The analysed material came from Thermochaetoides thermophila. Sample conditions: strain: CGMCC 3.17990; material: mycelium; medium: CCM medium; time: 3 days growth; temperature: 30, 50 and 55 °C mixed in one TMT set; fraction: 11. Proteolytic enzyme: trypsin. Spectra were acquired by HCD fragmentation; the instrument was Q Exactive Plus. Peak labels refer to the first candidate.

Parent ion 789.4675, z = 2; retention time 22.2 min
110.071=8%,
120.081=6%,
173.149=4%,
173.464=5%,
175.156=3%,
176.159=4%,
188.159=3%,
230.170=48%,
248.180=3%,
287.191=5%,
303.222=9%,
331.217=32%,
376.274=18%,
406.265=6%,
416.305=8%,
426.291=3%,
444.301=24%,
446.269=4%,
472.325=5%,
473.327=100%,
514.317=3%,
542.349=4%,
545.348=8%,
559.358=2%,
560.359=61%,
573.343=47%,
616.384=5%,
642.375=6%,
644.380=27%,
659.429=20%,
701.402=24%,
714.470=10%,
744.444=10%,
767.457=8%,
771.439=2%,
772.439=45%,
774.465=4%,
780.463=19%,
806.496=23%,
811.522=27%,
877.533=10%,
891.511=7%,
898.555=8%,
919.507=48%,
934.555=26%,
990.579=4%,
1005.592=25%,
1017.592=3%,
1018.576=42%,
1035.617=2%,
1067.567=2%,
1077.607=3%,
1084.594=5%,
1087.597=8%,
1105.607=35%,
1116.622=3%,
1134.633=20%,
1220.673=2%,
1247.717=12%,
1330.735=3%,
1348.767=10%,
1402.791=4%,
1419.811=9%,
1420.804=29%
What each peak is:
376.27	y1
473.33	y2
560.36	y3
659.43	y4
806.50	y5
877.53	y6
934.56	y7
1005.59	y8
1134.63	y9
1247.72	y10
331.22	b1
444.30	b2
573.34	b3
644.38	b4
701.40	b5
772.44	b6
919.51	b7
1018.58	b8
1105.61	b9
542.35	y3-H2O
1116.62	y9-H2O
426.29	b2-H2O
1087.60	b9-H2O
303.22	a1
416.31	a2
545.35	a3
616.38	a4
744.44	a6
891.51	a7
990.58	a8
1077.61	a9
780.46	parent-H2O^2+
120.08	F immonium
230.17	cleaved tag
What it could be:
* [TMT6plex]-TIEAGAFVSPK[TMT6plex]: 0.99
PTMs: a TMT 6/10/11-plex tag on the N-terminus and a TMT 6/10/11-plex tag on K11 | Chemical formula: C67[13C]8H122N14[15N]2O20 | Calculated mass: 1576.9230 Da | Error: -1.6 ppm | Intensity explained: 81% | Protein: hydroxymethylglutaryl-CoA lyase (CTHT_0015700, G0S221) | Position in protein: 100-110 | Species: Chaetomium thermophilum